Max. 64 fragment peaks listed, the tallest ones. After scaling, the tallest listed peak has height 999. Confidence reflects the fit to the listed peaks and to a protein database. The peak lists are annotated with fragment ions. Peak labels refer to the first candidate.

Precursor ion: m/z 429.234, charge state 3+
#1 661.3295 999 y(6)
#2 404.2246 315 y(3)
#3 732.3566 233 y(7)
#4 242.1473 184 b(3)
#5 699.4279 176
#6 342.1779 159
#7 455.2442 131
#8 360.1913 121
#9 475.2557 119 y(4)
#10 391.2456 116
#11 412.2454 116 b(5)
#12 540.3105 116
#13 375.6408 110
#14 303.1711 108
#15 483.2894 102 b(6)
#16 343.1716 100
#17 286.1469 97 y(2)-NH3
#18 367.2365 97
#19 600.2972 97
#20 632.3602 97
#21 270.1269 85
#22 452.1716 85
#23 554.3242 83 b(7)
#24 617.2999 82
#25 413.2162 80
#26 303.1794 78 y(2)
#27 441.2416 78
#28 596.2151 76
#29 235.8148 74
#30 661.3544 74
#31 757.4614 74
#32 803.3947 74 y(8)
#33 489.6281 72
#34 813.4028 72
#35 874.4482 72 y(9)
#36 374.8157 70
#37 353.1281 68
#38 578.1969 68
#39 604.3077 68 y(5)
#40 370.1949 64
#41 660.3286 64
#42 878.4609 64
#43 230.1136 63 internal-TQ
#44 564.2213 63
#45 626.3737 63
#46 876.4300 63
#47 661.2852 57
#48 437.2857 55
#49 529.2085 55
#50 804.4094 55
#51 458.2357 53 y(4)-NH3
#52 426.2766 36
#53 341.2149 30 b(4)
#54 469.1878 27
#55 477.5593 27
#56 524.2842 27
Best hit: AGLVAAAAGEATQR - high
Elemental formula: C53H92N18O19; Theoretical neutral mass: 1284.6786 Da; Matched intensity: 46%; Bond coverage: 10 of 13; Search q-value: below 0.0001; Order not fixed by the main ion series: A1-L3, Q13-R14

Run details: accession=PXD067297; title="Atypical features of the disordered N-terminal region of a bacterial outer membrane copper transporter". The sample comes from Caulobacter vibrioides NA1000. Recorded for this sample: strain: NA1000; medium: PYE. Digestion enzyme: trypsin. Instrument: timsTOF Pro.